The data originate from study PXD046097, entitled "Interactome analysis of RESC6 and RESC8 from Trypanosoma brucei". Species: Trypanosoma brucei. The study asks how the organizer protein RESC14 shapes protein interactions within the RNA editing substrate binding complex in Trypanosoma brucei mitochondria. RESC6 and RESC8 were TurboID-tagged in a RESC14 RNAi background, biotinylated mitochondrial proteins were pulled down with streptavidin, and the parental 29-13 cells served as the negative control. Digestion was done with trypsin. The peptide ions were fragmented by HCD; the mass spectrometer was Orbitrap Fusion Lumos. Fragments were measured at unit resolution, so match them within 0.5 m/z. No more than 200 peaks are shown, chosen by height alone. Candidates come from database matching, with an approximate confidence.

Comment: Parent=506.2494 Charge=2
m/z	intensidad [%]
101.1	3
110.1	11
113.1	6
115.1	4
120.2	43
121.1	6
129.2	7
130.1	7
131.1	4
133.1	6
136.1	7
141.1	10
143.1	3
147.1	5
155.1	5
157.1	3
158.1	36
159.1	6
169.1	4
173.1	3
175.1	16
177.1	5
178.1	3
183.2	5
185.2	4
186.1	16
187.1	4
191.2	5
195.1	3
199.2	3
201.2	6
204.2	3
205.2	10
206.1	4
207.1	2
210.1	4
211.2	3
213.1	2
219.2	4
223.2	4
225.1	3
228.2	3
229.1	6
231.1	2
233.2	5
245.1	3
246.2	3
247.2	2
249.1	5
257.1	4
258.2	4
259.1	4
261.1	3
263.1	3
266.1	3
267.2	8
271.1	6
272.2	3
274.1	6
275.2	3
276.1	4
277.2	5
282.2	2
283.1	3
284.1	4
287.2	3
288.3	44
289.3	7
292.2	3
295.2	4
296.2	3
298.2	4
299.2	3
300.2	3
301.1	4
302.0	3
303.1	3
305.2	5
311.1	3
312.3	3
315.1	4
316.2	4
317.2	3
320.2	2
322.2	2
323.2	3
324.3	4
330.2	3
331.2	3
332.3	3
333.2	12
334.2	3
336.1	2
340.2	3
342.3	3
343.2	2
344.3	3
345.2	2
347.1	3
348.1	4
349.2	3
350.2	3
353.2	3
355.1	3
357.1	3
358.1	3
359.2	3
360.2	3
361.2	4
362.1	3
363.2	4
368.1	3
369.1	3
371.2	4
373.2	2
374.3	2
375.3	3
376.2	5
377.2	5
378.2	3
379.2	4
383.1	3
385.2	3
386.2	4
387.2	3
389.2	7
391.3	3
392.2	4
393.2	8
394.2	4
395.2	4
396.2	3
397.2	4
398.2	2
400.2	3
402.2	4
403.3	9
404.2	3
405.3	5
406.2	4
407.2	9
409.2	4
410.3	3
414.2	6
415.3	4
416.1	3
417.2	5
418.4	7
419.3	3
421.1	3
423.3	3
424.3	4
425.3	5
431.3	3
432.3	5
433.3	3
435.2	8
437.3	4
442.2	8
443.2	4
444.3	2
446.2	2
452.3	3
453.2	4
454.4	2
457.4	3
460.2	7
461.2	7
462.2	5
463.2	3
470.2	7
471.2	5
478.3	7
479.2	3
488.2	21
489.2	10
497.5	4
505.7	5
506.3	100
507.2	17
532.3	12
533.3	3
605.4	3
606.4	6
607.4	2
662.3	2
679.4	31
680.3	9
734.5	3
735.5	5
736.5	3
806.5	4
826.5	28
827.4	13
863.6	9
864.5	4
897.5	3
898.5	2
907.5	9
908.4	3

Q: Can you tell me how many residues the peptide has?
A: 8 residues in total.

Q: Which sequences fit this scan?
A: NAFFEDLR, probability 0.99

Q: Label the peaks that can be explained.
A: 175.1 = y1 | 288.3 = y2 | 403.3 = y3 | 532.3 = y4 | 679.4 = y5 | 826.5 = y6 | 897.5 = y7 | 186.1 = b2 | 333.2 = b3 | 662.3 = y5-NH3 | 169.1 = b2-NH3 | 315.1 = b3-H2O | 158.1 = a2 | 305.2 = a3 | 497.5 = p-H2O^2 | 120.2 = F immonium | 404.2 = y3 M+1 | 533.3 = y4 M+1 | 680.3 = y5 M+1 | 827.4 = y6 M+1

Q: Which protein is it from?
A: Uncharacterized protein (Tb11.01.2490, Q383K7), residues 250 to 257.

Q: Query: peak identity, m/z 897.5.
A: m/z: 897.5 | Ion: y7 | Description: the last 7 residues (AFFEDLR), charge 1+

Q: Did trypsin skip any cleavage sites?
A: Missed cleavages: none.

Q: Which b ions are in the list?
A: b2 and b3.